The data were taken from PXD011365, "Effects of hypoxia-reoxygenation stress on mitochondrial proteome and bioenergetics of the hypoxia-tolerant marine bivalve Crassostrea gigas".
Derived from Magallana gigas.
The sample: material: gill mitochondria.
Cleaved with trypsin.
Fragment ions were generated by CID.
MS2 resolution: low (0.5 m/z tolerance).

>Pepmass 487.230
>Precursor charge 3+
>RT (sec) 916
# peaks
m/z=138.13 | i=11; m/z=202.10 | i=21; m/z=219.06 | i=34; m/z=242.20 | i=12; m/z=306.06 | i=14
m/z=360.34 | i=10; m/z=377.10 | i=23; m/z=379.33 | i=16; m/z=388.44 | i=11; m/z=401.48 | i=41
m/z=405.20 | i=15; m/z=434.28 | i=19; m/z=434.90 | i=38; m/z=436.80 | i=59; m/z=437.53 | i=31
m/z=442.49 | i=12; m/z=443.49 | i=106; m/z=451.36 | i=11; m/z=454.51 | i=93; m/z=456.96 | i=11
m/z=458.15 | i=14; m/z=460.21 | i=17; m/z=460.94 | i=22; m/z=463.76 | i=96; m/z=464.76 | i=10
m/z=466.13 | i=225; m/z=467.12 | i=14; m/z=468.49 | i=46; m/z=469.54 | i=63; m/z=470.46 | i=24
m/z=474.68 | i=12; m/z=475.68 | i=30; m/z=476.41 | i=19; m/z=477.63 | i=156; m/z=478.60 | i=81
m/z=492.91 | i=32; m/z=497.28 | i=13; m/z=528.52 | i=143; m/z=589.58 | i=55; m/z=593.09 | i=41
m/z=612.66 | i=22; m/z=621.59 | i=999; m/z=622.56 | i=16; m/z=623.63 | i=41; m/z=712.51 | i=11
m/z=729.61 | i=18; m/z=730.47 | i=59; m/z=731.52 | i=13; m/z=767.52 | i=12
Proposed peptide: AM[Oxidation]GEAVQM[Oxidation]IHQGR
Match confidence: 99%
Mods: oxidation on M2 and oxidation on M8; Molecular formula: C58H98N20O20S2; Monoisotopic mass: 1458.6708 Da; Share of listed intensity explained: 50%; Bonds covered: 6 of 12; Precursor neutral mass: 1458.668 Da; Stretches of unproven order: Q7-R13
Marked peaks: 219.06 [b2], 443.49 [y7²⁺], 463.76 [y12³⁺], 492.91 [y8²⁺], 528.52 [y9²⁺], 593.09 [y10²⁺], 621.59 [y11²⁺]